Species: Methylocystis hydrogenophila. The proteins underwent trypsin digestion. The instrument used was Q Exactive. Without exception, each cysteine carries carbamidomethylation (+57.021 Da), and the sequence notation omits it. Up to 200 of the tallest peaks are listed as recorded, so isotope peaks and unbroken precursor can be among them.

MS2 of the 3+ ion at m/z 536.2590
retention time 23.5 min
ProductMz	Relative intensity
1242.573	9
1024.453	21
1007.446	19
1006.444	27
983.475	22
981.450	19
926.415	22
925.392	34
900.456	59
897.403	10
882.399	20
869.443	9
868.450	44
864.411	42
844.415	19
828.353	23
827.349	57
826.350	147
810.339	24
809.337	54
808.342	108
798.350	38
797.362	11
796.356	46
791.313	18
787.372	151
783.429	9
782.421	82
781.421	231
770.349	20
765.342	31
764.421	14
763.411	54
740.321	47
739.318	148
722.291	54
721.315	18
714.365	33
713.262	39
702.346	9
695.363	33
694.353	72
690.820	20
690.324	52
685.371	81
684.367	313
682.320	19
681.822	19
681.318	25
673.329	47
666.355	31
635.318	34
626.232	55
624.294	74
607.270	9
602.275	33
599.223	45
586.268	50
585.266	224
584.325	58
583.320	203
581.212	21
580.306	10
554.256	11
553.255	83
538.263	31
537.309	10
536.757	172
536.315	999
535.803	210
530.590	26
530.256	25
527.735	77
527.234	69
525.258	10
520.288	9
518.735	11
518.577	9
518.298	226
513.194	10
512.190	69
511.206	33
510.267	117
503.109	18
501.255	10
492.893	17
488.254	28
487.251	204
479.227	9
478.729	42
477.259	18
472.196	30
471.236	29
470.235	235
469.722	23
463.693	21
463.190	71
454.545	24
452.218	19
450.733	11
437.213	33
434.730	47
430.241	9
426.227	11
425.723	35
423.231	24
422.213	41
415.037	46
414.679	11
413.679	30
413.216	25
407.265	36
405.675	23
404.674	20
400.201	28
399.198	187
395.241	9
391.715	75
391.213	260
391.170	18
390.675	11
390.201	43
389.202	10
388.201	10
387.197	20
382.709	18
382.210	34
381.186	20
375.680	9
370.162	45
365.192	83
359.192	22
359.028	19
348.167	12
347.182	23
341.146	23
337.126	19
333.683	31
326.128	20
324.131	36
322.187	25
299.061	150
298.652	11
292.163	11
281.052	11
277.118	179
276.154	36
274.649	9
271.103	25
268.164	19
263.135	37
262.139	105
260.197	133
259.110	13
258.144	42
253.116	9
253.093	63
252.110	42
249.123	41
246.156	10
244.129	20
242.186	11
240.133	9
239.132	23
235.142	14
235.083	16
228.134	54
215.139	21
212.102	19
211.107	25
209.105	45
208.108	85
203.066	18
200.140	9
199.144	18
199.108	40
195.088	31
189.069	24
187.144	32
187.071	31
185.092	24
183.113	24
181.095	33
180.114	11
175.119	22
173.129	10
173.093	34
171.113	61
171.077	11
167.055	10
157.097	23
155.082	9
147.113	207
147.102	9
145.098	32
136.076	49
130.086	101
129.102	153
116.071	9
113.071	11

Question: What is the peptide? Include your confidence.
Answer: INHGMSDAPTLAHDK 0.99

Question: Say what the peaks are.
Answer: y1-H2O at 129.102, y1-NH3 at 130.086, y1 at 147.113, a2 at 200.140, b2-NH3 at 211.107, b2 at 228.134, y2-H2O at 244.129, y2 at 262.139, y5 2+ at 292.163, internal-LAH at 322.187, internal-AHD at 324.131, internal-HGM at 326.128, y6-H2O 2+ at 333.683, b3-H2O at 347.182, b3-NH3 at 348.167, b3 at 365.192, y3-H2O at 381.186, y7-H2O 2+ at 382.210, y7-H2O 2+ isotope at 382.709, y7 2+ at 391.213, y7 2+ isotope at 391.715, y3 at 399.198, y3 isotope at 400.201, b8-H2O 2+ at 404.674, b8 2+ at 413.679, b4 at 422.213, internal-TLAH at 423.231, internal-LAHD at 437.213, y4 at 470.235, y4 isotope at 471.236, internal-PTLAH at 520.288, a5 at 525.258, precursor-H2O 3+ at 530.256, precursor-H2O 3+ isotope at 530.590, b5 at 553.255, b5 isotope at 554.256, y5 at 583.320, y5 isotope at 584.325, internal-PTLAHD at 635.318, y6-H2O at 666.355, y13-H2O 2+ at 681.318, y13-H2O 2+ isotope at 681.822, y13-H2O 2+ 2nd isotope at 682.320, y6 at 684.367, y6 isotope at 685.371, y13 2+ at 690.324, y13 2+ isotope at 690.820, y7-H2O at 763.411, y7-H2O isotope at 764.421, y7 at 781.421, y7 isotope at 782.421, y7 2nd isotope at 783.429, b8-H2O at 808.342, b8 at 826.350, b8 isotope at 827.349, b8 2nd isotope at 828.353, b10-H2O at 1006.444, b10-H2O isotope at 1007.446, b10 at 1024.453, y12 at 1242.573
Apparently also in the isolation window: ATINYPHEK [z=2] - b2 at 173.093, y2 at 276.154, y3 at 413.216, y4 at 510.267, y5 at 673.329, y6 at 787.372, y7 at 900.456